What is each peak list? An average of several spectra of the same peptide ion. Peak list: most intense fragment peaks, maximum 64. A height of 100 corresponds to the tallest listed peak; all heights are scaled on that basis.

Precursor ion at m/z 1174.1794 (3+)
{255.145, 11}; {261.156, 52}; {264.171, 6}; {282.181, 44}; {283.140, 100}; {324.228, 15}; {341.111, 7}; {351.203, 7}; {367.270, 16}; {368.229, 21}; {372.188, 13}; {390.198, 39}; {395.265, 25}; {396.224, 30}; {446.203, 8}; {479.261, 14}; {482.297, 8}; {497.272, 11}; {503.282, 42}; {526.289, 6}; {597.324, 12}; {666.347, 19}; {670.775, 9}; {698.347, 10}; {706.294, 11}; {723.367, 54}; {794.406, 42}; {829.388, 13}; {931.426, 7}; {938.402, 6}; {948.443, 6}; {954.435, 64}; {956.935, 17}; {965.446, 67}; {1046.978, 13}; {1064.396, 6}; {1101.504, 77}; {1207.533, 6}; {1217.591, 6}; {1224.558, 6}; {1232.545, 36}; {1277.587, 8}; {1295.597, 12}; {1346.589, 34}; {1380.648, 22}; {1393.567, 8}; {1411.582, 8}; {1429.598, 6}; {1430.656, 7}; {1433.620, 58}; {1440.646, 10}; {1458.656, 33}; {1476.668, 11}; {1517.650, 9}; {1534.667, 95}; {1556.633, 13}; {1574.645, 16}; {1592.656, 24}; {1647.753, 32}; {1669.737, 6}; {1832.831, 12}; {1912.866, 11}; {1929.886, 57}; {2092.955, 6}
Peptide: PGQITSNMFC[Carbamidomethyl]AGYLEGGKDSC[Carbamidomethyl]QGDSGGPVVC[Carbamidomethyl]SGK, probability 0.60
Identified fragments: 1346.589 [y26 2+] | 283.140 [b3] | 396.224 [b4] | 497.272 [b5] | 698.347 [b7] | 829.388 [b8] | 1207.533 [b11] | 1669.737 [b15] | 1101.504 [y12-H2O] | 479.261 [b5-H2O] | 255.145 [a3] | 368.229 [a4] | 372.188 [internal-EGGK] | 446.203 [internal-VVC[Carbamidomethyl]S]

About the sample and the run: The analysed material came from Escherichia coli. The spectra were recorded with HCD fragmentation.